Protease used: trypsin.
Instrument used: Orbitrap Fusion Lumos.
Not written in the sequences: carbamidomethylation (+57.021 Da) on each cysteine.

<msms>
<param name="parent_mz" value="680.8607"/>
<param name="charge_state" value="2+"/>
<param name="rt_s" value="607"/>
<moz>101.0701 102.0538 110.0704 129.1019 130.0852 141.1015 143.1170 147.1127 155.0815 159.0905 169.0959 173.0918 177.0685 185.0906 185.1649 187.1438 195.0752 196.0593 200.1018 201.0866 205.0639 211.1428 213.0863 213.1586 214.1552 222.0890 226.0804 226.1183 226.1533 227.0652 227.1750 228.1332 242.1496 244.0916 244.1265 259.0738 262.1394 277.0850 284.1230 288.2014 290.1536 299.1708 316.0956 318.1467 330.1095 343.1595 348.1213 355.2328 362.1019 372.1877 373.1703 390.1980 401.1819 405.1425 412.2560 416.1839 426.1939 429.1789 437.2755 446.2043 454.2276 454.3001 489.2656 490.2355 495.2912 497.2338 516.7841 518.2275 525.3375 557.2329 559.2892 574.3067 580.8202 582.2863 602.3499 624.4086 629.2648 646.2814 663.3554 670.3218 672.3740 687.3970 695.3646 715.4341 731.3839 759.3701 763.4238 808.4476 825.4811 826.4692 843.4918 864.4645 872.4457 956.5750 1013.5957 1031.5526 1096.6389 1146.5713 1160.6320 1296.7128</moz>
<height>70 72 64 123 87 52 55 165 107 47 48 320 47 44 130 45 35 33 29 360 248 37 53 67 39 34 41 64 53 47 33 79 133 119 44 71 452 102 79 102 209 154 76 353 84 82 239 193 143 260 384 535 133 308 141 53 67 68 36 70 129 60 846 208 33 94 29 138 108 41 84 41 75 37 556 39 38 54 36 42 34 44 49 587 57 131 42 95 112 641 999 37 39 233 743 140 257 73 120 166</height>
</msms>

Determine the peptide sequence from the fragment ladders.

The precursor at m/z 680.8607 with charge 2+ has a neutral mass of 1359.707 Da.

The y series goes from the C-terminus, and its starting value is water plus a proton (19.018):
y1 147.1127: +128.0949 = K
y2 262.1394: +115.0267 = D
y3 390.1980: +128.0586 = Q
y4 489.2656: +99.0676 = V
y5 602.3499: +113.0843 = L/I
y6 715.4341: +113.0842 = L/I
y7 843.4918: +128.0577 = Q
y8 956.5750: +113.0832 = L/I
y9 1013.5957: +57.0207 = G
y10 1160.6320: +147.0363 = M(+15.99)
Step from the final y ion to the whole peptide (MH+): 200.08 = a gap consistent with A + E

Series: b; read from: N-terminus; start: a proton (1.007):
b2 201.0866: +200.0793 = a gap consistent with A + E
b3 348.1213: +147.0347 = M(+15.99)
b4 405.1425: +57.0212 = G
b5 518.2275: +113.0850 = L/I
b6 646.2814: +128.0539 = Q
b7 759.3701: +113.0887 = L/I
b8 872.4457: +113.0756 = L/I

From these steps alone: [200.0793 Da]M[Oxidation]GLQLLVQDK. L stands for leucine or isoleucine, which have the same mass.

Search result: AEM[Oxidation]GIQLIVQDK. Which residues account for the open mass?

AE weighs 200.080, for the gap of 200.0793.
Its calculated mass is 1359.707 Da, and the precursor gives 1359.707.

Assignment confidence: 99%
Fragment matches: y7 (843.49); y4 (489.27); y9 (1013.60); y7-NH3 (826.47); y6 (715.43); y5 (602.35); y3 (390.20); y2 (262.14); y3-NH3 (373.17); b2 (201.09); internal M[Oxidation]GI (318.15); a2 (173.09); b4 (405.14); y3-H2O (372.19); y10-CH4SO (1096.64); internal M[Oxidation]G (205.06); b3 (348.12); y8 (956.58); a5 (490.24); internal IQL (355.23); y1 (147.11); internal GIQ (299.17); internal GIQL (412.26); b5 (518.23); internal IQ (242.15); b7 (759.37); internal IV-CO (185.16); b5-CH4SO (454.23); y1-H2O (129.10); y10 (1160.63); internal QD (244.09); y7-H2O (825.48); internal EM[Oxidation] (277.09); y1-NH3 (130.09); b3-H2O (330.11); internal VQD (343.16); b3-CH4SO (284.12); internal VQ (228.13); y10++ (580.82); Imm-E (102.05); internal EM[Oxidation]-H2O (259.07); internal M[Oxidation]GIQ (446.20); Imm-Q (101.07); internal IV (213.16); internal QLIV (454.30); b6 (646.28); internal M[Oxidation]G-CO (177.07); y2-H2O (244.13); b8 (872.45); internal IQ-CO (214.16); b6-NH3 (629.26); b6-CH4SO (582.29); internal LI (227.18)